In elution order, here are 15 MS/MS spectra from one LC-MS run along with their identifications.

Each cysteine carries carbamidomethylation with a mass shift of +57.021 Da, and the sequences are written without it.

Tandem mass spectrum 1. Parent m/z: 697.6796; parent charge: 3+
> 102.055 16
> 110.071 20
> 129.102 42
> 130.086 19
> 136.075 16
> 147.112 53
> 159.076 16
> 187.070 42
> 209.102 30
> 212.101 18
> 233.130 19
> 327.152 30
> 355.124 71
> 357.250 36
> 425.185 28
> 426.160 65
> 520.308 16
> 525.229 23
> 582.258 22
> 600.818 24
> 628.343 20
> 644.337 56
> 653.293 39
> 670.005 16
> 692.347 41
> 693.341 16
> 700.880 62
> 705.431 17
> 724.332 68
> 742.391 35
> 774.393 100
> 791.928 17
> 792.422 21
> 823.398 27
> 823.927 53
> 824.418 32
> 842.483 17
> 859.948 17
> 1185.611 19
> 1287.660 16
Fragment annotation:
ion	m/z
a1	102.055
imm(H)	110.071
y1-H2O	129.102
y1-NH3	130.086
imm(Y)	136.075
y1	147.112
a2	159.076
b2	187.070
int AH	209.102
b4-H2O	355.124
y3	357.250
b5-H2O	426.160
y4	520.308
b6-H2O	525.229
y11²⁺	600.818
y12²⁺	644.337
y13²⁺	700.880
y6	705.431
y14-CH4SO²⁺	742.391
y14²⁺	774.393
y15-CH4SO²⁺	791.928
y15²⁺	823.927
y7	842.483
y12	1287.660
Possible identities:
  EGADAVM[Oxidation]LSGETAHGKYPLK as its M+1 isotope, probability 0.99
Elemental formula: C90H144N24O31S
Calculated monoisotopic mass: 2089.0150 Da
Intensity explained: 67%
Bonds covered: 11 of 19

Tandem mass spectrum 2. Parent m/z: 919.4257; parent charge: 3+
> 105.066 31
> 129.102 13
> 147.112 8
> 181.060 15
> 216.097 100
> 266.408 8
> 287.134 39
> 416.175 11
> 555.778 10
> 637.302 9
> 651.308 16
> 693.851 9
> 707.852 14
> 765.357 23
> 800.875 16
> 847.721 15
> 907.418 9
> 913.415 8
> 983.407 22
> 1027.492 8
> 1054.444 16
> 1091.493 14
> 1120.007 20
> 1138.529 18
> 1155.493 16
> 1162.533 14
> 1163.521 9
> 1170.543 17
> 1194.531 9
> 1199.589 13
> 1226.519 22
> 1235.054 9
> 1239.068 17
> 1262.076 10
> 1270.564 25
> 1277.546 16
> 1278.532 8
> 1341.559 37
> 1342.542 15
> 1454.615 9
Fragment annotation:
ion	m/z
y1-H2O	129.102
y1	147.112
b2	216.097
b3	287.134
b4	416.175
b12²⁺	651.308
b13²⁺	707.852
b14²⁺	765.357
b15²⁺	800.875
precursor-NH3³⁺	913.415
y8	983.407
y9	1054.444
y19²⁺	1091.493
y20²⁺	1120.007
b11	1138.529
y10	1155.493
y11-CH4SO	1162.533
y21²⁺	1170.543
y11	1226.519
y22²⁺	1235.054
y23-NH3²⁺	1262.076
y23²⁺	1270.564
y12	1341.559
y13	1454.615
Possible identities:
  SQAETGEIKGHYLN[Deamidated]ATAGTCEEM[Oxidation]LK as its M+1 isotope, probability 0.90
Elemental formula: C114H183N31O44S2
Calculated monoisotopic mass: 2754.2477 Da
Intensity explained: 71%
Bonds covered: 13 of 24

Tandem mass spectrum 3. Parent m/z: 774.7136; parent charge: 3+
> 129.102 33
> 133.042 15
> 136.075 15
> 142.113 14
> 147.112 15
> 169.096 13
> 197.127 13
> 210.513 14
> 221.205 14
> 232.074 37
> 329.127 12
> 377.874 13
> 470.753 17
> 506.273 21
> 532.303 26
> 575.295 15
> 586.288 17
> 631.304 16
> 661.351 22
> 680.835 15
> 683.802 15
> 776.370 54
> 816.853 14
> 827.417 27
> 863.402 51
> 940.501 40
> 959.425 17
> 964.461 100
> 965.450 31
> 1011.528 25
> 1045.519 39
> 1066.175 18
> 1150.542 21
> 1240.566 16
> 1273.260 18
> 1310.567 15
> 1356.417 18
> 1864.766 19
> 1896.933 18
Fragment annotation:
ion	m/z
y1-H2O	129.102
imm(C(cam))	133.042
y1	147.112
int PV	197.127
b2	232.074
b9²⁺	470.753
b10²⁺	506.273
y5	532.303
b11²⁺	586.288
b6	631.304
y6	661.351
y7	776.370
b8	827.417
y8	863.402
b9	940.501
y9	964.461
b10	1011.528
y20²⁺	1045.519
y11	1150.542
b12-H2O	1240.566
y12	1310.567
Possible identities:
  ACGVSRPVIACSVTSN[Deamidated]EGSQLK as its M+1 isotope, probability 0.90
Elemental formula: C94H161N29O35S2
Calculated monoisotopic mass: 2320.1151 Da
Intensity explained: 68%
Bonds covered: 12 of 21

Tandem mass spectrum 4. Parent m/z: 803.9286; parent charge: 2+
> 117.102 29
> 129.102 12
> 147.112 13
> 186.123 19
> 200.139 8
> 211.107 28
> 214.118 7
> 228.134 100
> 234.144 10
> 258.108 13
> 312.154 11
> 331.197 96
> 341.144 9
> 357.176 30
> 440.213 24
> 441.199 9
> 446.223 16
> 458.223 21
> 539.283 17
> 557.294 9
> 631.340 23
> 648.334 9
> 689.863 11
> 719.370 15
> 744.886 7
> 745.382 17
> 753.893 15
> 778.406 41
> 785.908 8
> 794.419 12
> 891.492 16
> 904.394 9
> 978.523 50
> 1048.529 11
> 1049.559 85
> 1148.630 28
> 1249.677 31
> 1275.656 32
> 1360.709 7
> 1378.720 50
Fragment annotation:
ion	m/z
y1-H2O	129.102
y1	147.112
int GK	186.123
a2	200.139
b2-NH3	211.107
b2	228.134
y2	234.144
int QE	258.108
y3	331.197
b3	357.176
b4-H2O	440.213
b4-NH3	441.199
y4	446.223
b4	458.223
b5-H2O	539.283
b5	557.294
y6	631.340
y13²⁺	689.863
y14-H2O²⁺	744.886
y14-NH3²⁺	745.382
y14²⁺	753.893
y7	778.406
precursor-H2O²⁺	794.419
y8	891.492
y9	978.523
y10	1049.559
y11	1148.630
y12	1249.677
b12	1275.656
y13-H2O	1360.709
y13	1378.720
Possible identities:
  VQETVASIFGKDPSK as its M+1 isotope, probability 0.99
Elemental formula: C71H116N18O24
Calculated monoisotopic mass: 1604.8410 Da
Intensity explained: 89%
Bonds covered: 13 of 14

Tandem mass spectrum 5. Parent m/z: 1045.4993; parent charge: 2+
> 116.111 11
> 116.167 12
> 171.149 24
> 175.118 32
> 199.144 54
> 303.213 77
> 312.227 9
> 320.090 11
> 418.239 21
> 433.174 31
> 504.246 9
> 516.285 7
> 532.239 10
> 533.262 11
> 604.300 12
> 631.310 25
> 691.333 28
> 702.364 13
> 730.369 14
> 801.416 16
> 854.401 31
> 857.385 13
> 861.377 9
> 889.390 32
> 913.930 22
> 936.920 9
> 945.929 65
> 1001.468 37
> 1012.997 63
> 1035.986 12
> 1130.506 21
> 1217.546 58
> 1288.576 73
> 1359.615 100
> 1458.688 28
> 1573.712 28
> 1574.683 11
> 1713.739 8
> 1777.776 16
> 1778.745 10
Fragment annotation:
ion	m/z
a2	171.149
y1	175.118
b2	199.144
y2	303.213
b3	312.227
int GM[Oxidation]D	320.090
y3	418.239
int IGM[Oxidation]D	433.174
b5	516.285
y4	533.262
y5	604.300
b6	631.310
y6	691.333
b7	730.369
b8	801.416
y7	854.401
y16-CH4SO²⁺	857.385
y16²⁺	889.390
y17-CH4SO²⁺	913.930
y17-H2O²⁺	936.920
y17²⁺	945.929
y8	1001.468
precursor-CH4SO²⁺	1012.997
precursor-H2O²⁺	1035.986
y9	1130.506
y10	1217.546
y11	1288.576
y12	1359.615
y13	1458.688
y14	1573.712
y16	1777.776
Possible identities:
  VVIGM[Oxidation]DVAASEFYSADDKR as its M+1 isotope, probability 0.99
Elemental formula: C90H141N23O32S
Calculated monoisotopic mass: 2087.9834 Da
Intensity explained: 91%
Bonds covered: 16 of 18

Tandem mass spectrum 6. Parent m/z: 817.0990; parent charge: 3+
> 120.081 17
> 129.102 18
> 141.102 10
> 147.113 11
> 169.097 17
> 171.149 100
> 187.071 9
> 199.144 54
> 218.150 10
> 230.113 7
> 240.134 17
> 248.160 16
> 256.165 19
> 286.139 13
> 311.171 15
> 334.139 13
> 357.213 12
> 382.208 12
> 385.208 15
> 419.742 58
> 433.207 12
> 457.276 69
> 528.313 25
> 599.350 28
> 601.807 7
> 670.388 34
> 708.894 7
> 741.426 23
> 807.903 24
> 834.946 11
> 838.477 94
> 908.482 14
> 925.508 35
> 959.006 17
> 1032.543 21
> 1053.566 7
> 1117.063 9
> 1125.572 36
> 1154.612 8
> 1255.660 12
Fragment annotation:
ion	m/z
imm(F)	120.081
y1-H2O	129.102
int PA-CO	141.102
y1	147.113
int PA	169.097
a2	171.149
int GE	187.071
b2	199.144
y2	218.150
int TQ	230.113
int PAA	240.134
b3	256.165
int VGE	286.139
int PAAA	311.171
int GEF	334.139
a4	357.213
int PAAAA	382.208
b4	385.208
y10²⁺	419.742
int VGEF	433.207
y5	457.276
y6	528.313
y7	599.350
y8	670.388
y9	741.426
y18²⁺	834.946
y10	838.477
y19²⁺	908.482
y11	925.508
y20²⁺	959.006
y21²⁺	1032.543
y12	1053.566
y23-NH3²⁺	1117.063
y23²⁺	1125.572
y13	1154.612
y14	1255.660
Possible identities:
  VVGEFTFGDKLTTQSPAAAAPAAAK as its M+1 isotope, probability 0.99
Elemental formula: C110H174N28O35
Calculated monoisotopic mass: 2447.2696 Da
Intensity explained: 94%
Bonds covered: 18 of 24

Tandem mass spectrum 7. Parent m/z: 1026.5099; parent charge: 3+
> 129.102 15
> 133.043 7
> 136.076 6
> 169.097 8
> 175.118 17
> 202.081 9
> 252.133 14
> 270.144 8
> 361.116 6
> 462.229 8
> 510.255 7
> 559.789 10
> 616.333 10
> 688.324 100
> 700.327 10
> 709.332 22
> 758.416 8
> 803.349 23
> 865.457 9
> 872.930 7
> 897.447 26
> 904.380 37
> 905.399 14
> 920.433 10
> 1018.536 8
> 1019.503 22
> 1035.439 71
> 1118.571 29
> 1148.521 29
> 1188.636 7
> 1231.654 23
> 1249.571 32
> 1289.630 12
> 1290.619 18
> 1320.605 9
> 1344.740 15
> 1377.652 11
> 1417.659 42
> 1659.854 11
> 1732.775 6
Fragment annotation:
ion	m/z
imm(Y)	136.076
int PA	169.097
y1	175.118
int NS	202.081
int PAT-H2O	252.133
int PAT	270.144
y4	462.229
b9²⁺	510.255
b10²⁺	559.789
b11²⁺	616.333
y6	688.324
y13-H2O²⁺	700.327
y13²⁺	709.332
y7	803.349
b8	920.433
b9	1019.503
y9	1035.439
b10	1118.571
y10	1148.521
b11	1231.654
y11	1249.571
y12	1320.605
b12	1344.740
y13	1417.659
b15	1659.854
y16	1732.775
Possible identities:
  ALKEEGYEVVLINSNPATIMTDPETADR as its M+1 isotope, probability 0.99
Elemental formula: C132H214N34O48S
Calculated monoisotopic mass: 3075.5070 Da
Intensity explained: 75%
Bonds covered: 14 of 27

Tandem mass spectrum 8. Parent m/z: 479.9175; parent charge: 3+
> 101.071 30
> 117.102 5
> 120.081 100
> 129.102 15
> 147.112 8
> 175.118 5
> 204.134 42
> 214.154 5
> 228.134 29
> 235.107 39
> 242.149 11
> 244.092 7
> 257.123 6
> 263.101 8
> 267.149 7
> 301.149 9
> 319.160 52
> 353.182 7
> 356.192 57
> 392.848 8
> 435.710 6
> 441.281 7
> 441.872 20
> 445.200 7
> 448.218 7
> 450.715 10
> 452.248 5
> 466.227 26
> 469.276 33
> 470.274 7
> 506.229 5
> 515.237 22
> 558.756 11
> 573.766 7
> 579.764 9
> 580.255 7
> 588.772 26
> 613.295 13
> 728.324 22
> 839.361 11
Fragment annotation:
ion	m/z
imm(Q)	101.071
imm(F)	120.081
y1-H2O	129.102
y1	147.112
y2	204.134
int QL-CO	214.154
b2	228.134
int DF-CO	235.107
int QL	242.149
int QD	244.092
int QQ	257.123
int DF	263.101
y3-H2O	301.149
y3	319.160
b3	356.192
a4	441.281
y4-H2O	448.218
b4-NH3	452.248
y4	466.227
b4	469.276
y5	613.295
y6	728.324
y7-NH3	839.361
Possible identities:
  VQQLLQDFFN[Deamidated]GK, probability 0.99
Elemental formula: C66H100N16O20
Calculated monoisotopic mass: 1436.7300 Da
Intensity explained: 76%
Bonds covered: 9 of 11

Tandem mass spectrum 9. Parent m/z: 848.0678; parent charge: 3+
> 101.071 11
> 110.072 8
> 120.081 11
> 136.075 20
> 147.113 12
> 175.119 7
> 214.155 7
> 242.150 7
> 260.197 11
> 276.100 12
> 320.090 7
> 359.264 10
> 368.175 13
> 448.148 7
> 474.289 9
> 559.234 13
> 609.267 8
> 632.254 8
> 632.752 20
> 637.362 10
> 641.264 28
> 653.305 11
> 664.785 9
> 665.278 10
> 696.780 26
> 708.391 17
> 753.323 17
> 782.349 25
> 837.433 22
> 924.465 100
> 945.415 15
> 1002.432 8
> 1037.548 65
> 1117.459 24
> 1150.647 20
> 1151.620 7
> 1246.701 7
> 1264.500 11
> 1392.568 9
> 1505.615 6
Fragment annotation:
ion	m/z
imm(Q)	101.071
imm(H)	110.072
imm(Y)	136.075
y1	147.113
int QL-CO	214.155
int QL	242.150
y2	260.197
int M[Oxidation]Q	276.100
int GDM[Oxidation]	320.090
y3	359.264
b3	368.175
int GDM[Oxidation]Q	448.148
y4	474.289
b10²⁺	559.234
b11²⁺	632.752
b6	653.305
b12²⁺	696.780
y6	708.391
b13²⁺	753.323
b7	782.349
y7	837.433
y8	924.465
b8	945.415
b9	1002.432
y9	1037.548
b10	1117.459
b11	1264.500
Possible identities:
  MVHN[Deamidated]GIEYGDM[Oxidation]QLISEAYDVLK, probability 0.95
Elemental formula: C111H172N26O38S2
Calculated monoisotopic mass: 2541.1767 Da
Intensity explained: 78%
Bonds covered: 16 of 21

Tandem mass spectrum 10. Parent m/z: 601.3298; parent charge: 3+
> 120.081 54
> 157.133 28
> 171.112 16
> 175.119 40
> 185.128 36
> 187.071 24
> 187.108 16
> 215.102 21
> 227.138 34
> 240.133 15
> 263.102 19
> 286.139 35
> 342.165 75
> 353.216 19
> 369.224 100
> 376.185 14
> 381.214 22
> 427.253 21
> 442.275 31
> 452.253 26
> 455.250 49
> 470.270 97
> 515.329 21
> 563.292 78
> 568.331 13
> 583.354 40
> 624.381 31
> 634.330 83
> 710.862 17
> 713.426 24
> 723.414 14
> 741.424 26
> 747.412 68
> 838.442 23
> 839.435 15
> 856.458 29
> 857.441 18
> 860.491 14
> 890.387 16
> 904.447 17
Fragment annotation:
ion	m/z
imm(F)	120.081
int IA-CO	157.133
y1	175.119
int IA	185.128
b2	187.071
int DV-CO	187.108
int DV	215.102
int FD	263.102
b3	286.139
y3	369.224
int LFD	376.185
b4-H2O	381.214
b5-H2O	452.253
y7-H2O	723.414
y7	741.424
y8-H2O	838.442
y8-NH3	839.435
y8	856.458
Possible identities:
  EGVIALFDVDGTLTPPR as its M+2 isotope, probability 0.90
Elemental formula: C81H130N20O26
Calculated monoisotopic mass: 1798.9465 Da
Intensity explained: 41%
Bonds covered: 6 of 16

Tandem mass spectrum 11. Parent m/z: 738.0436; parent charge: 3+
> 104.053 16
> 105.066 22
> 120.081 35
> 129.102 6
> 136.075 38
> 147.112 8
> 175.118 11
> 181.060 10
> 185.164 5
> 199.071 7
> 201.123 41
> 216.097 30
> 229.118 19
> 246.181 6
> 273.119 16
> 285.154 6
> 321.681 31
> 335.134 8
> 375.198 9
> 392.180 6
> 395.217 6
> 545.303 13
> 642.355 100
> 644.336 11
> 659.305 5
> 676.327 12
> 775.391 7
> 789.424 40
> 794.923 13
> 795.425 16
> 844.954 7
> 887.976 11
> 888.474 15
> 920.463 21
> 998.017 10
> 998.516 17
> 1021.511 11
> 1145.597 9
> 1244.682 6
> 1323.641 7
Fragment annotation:
ion	m/z
imm(M)	104.053
imm(F)	120.081
imm(Y)	136.075
y1	175.118
a2	201.123
int GGT	216.097
b2	229.118
int GNI	285.154
y6²⁺	321.681
int YGN	335.134
y3	375.198
b3	392.180
y7²⁺	395.217
y5	545.303
y6	642.355
b6-NH3	659.305
b6	676.327
b7	775.391
y7	789.424
b8	888.474
y8	920.463
y9	1021.511
y13	1323.641
Possible identities:
  DLYGNIVLSGGTTMFPGIAER as its M+1 isotope, probability 0.99
Elemental formula: C98H155N25O31S
Calculated monoisotopic mass: 2210.1042 Da
Intensity explained: 73%
Bonds covered: 12 of 20

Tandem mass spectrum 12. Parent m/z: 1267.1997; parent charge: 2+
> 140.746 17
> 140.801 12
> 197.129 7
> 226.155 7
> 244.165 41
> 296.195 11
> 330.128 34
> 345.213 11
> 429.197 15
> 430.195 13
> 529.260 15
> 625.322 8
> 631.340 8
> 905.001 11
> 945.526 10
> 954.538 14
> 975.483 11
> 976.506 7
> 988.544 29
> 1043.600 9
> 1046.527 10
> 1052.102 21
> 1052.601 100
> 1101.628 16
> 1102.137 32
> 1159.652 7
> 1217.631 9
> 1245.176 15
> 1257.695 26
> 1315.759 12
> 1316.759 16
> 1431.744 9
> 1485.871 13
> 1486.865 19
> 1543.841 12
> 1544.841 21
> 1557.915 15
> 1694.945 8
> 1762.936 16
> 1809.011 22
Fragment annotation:
ion	m/z
int VP	197.129
y2-H2O	226.155
y2	244.165
int VPV	296.195
b3	330.128
y3	345.213
b4	429.197
b6	625.322
y6	631.340
y19-NH3²⁺	945.526
b10	975.483
y9	988.544
b11	1046.527
y21²⁺	1052.102
y21²⁺ 13C	1052.601
y10	1101.628
y12	1315.759
y12 13C	1316.759
y14	1485.871
y14 13C	1486.865
b16	1543.841
b16 13C	1544.841
Possible identities:
  DVDVPVVGGHAGITILPLFSQATPK as its M+2 isotope, probability 0.90
Elemental formula: C116H187N29O34
Calculated monoisotopic mass: 2530.3795 Da
Intensity explained: 63%
Bonds covered: 11 of 24

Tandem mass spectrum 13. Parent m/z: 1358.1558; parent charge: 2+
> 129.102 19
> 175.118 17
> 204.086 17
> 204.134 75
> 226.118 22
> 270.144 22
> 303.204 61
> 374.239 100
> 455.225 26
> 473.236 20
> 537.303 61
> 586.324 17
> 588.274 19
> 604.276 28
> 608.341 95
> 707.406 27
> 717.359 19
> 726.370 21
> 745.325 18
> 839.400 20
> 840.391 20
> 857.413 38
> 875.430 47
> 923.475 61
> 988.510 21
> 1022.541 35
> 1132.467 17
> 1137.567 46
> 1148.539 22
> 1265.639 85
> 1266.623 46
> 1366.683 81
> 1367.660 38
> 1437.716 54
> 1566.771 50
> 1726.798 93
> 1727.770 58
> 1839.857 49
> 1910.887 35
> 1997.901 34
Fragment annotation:
ion	m/z
y1-H2O	129.102
y2	204.134
b3-H2O	270.144
y3	303.204
y4	374.239
y5	537.303
b6	586.324
y6	608.341
y7	707.406
b7	717.359
b9-H2O	857.413
b9	875.430
y9	923.475
b10	988.510
y10	1022.541
y11	1137.567
b11	1148.539
y13	1265.639
y14	1366.683
y15	1437.716
y16	1566.771
y17	1726.798
y18	1839.857
y19	1910.887
Possible identities:
  ISSINAMSALCEATGADVSEVAYAVGK as its M+1 isotope, probability 0.99
Elemental formula: C114H188N30O42S2
Calculated monoisotopic mass: 2713.2939 Da
Intensity explained: 74%
Bonds covered: 18 of 26

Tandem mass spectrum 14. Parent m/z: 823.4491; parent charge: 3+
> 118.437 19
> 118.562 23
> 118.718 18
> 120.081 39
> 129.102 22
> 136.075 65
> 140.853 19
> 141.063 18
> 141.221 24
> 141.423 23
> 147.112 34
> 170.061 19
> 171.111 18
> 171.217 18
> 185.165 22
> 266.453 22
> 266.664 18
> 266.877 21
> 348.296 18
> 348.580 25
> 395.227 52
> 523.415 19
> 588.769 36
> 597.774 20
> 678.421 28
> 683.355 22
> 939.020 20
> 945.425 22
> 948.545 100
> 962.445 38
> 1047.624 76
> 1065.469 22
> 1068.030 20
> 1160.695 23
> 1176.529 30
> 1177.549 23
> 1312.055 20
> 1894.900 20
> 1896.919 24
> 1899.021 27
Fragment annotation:
ion	m/z
imm(F)	120.081
y1-H2O	129.102
imm(Y)	136.075
b2-H2O	141.063
y1	147.112
int GL	171.111
y3	395.227
b9-NH3	945.425
y9	948.545
b9	962.445
y11	1160.695
b11-H2O	1176.529
Possible identities:
  TGNDAYLNLMTLLVGNVGLIFTK as its M+1 isotope, probability 0.90
Elemental formula: C112H183N27O33S
Calculated monoisotopic mass: 2466.3192 Da
Intensity explained: 41%
Bonds covered: 5 of 22

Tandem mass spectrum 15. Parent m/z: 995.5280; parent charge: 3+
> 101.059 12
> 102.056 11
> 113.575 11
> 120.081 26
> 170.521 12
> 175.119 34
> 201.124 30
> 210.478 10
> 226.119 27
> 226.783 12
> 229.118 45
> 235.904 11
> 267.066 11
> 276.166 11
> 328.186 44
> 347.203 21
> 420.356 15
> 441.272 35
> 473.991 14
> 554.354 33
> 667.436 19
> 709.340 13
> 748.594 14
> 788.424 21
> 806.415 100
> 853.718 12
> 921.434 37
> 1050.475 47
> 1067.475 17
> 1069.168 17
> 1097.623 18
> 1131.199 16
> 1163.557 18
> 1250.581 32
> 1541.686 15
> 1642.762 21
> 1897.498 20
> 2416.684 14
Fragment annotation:
ion	m/z
imm(E)	102.056
imm(F)	120.081
y1	175.119
a2	201.124
b2	229.118
y2	276.166
b3	328.186
y3	347.203
b4	441.272
b5	554.354
b6	667.436
y7	806.415
y8	921.434
y9	1050.475
b10-H2O	1097.623
y10	1163.557
y15	1642.762
Possible identities:
  DLVLLLFETALITSGFSLEDPNTFATR as its M+1 isotope, probability 0.99
Elemental formula: C137H215N31O43
Calculated monoisotopic mass: 2982.5590 Da
Intensity explained: 63%
Bonds covered: 13 of 26

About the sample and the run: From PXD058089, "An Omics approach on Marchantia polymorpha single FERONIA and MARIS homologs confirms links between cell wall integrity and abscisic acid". The sample originates from Marchantia polymorpha. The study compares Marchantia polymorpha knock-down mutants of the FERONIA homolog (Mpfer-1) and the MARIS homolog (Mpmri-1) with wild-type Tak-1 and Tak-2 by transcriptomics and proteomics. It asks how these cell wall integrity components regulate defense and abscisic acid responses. Sample details: run type: fraction series; material: thallus with rhizoids; pooled conditions: Tak-1, Tak-2, Mpfer-1, Mpmri-1; extract: strong cation exchange fractionation; fraction: SCX fraction 7. The enzyme used for digestion was trypsin. Acquisition: HCD on Q Exactive Plus.